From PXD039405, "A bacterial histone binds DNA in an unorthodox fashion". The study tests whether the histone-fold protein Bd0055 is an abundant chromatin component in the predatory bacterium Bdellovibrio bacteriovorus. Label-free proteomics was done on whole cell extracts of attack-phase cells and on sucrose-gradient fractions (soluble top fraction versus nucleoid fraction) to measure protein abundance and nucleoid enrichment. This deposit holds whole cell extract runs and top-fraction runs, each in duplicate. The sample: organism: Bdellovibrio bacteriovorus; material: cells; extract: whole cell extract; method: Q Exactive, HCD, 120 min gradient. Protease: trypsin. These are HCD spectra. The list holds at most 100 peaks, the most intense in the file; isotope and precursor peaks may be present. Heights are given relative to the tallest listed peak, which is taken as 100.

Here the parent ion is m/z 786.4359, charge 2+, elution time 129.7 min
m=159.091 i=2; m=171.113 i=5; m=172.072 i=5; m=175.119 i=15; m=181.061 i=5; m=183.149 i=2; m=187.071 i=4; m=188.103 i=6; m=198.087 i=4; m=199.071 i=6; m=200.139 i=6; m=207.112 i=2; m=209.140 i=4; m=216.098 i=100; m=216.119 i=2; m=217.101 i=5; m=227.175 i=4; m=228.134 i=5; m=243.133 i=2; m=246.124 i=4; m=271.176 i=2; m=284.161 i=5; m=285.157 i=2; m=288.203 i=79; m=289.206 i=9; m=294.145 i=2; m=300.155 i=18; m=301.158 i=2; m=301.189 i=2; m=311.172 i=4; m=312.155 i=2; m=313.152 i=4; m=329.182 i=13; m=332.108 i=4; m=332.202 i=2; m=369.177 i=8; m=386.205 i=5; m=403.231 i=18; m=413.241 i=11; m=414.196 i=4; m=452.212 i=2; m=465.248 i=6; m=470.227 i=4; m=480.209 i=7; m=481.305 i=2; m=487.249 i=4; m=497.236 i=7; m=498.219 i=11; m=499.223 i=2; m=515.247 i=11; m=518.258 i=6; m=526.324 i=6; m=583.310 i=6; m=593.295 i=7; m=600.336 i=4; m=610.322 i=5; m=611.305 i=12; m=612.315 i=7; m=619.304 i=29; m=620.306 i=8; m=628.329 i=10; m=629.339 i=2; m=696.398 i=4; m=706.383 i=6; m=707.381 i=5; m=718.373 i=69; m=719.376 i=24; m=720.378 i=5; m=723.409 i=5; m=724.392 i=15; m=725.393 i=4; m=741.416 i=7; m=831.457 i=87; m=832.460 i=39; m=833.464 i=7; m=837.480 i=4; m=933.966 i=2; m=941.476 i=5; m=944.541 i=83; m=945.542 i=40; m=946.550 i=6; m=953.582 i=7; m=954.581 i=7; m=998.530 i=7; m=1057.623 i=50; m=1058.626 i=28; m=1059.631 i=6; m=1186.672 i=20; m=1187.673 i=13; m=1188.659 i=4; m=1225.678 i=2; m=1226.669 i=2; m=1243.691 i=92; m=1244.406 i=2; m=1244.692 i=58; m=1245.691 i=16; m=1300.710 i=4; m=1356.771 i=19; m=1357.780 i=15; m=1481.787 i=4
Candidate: TNIGELLIVTDDIR (confidence 98%)
Chemical formula: C68H118N18O24 | Monoisotopic mass: 1570.8566 Da | Mass error: +0.4 ppm | Cleavages seen: 12 of 13 | Measured neutral mass: 1570.857 Da | Residues the ladder does not order: T1-N2
Ion assignments:
* 171.113 = int(IG)
* 175.119 = y1
* 187.071 = int(GE)
* 188.103 = a2
* 198.087 = b2-H2O
* 199.071 = b2-NH3
* 200.139 = int(NI-CO)
* 216.098 = b2
* 217.101 = b2 isotope
* 227.175 = int(LL)
* 228.134 = int(NI)
* 243.133 = int(EL)
* 271.176 = y2-NH3
* 285.157 = int(NIG)
* 288.203 = y2
* 289.206 = y2 isotope
* 300.155 = int(IGE)
* 301.158 = int(IGE) isotope
* 301.189 = a3
* 311.172 = b3-H2O
* 312.155 = b3-NH3
* 329.182 = b3
* 332.108 = int(TDD)
* 369.177 = b4-NH3
* 386.205 = b4
* 403.231 = y3
* 413.241 = int(IGEL)
* 414.196 = int(NIGE)
* 487.249 = a5
* 497.236 = b5-H2O
* 498.219 = b5-NH3
* 499.223 = b5-NH3 isotope
* 515.247 = b5
* 518.258 = y4
* 600.336 = a6
* 610.322 = b6-H2O
* 611.305 = b6-NH3
* 619.304 = y5
* 620.306 = y5 isotope
* 628.329 = b6
* 718.373 = y6
* 719.376 = y6 isotope
* 720.378 = y6 2nd isotope
* 723.409 = b7-H2O
* 724.392 = b7-NH3
* 725.393 = b7-NH3 isotope
* 741.416 = b7
* 831.457 = y7
* 832.460 = y7 isotope
* 833.464 = y7 2nd isotope
* 837.480 = b8-NH3
* 944.541 = y8
* 945.542 = y8 isotope
* 946.550 = y8 2nd isotope
* 1057.623 = y9
* 1058.626 = y9 isotope
* 1059.631 = y9 2nd isotope
* 1186.672 = y10
* 1187.673 = y10 isotope
* 1225.678 = y11-H2O
* 1243.691 = y11
* 1244.692 = y11 isotope
* 1245.691 = y11 2nd isotope
* 1356.771 = y12
* 1357.780 = y12 isotope